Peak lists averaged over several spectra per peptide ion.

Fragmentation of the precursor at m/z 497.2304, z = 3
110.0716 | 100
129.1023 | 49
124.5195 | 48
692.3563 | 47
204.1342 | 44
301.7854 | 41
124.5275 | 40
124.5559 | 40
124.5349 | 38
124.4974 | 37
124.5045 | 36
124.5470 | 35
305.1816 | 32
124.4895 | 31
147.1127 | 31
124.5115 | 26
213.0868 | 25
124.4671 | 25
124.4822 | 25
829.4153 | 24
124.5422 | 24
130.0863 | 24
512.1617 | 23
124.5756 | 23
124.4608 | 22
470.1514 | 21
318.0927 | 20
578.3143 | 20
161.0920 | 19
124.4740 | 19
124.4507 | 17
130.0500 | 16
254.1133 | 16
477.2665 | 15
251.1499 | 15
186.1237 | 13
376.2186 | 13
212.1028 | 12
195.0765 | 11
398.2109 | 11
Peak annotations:
mz,ion
147.1127,y1
204.1342,y2
305.1816,y3
376.2186,y4
477.2665,y5
578.3143,y6
692.3563,y7
829.4153,y8
130.0500,b1
129.1023,y1-H2O
130.0863,y1-NH3
186.1237,y2-H2O
213.0868,b2-H2O
318.0927,int(SDD)
110.0716,immonium H
Top hit: [Acetyl]-STSDDIHNTTATGK
ID confidence: 99%
Mods: acetylation on the N-terminus
Formula: C59H96N18O27
Theoretical neutral mass: 1488.6692 Da
Cleavages seen: 9 of 13
Species: Escherichia coli
Residues whose order the peaks leave open: T2-I6

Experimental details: The sample was obtained from Escherichia coli. Peptide fragmentation: HCD.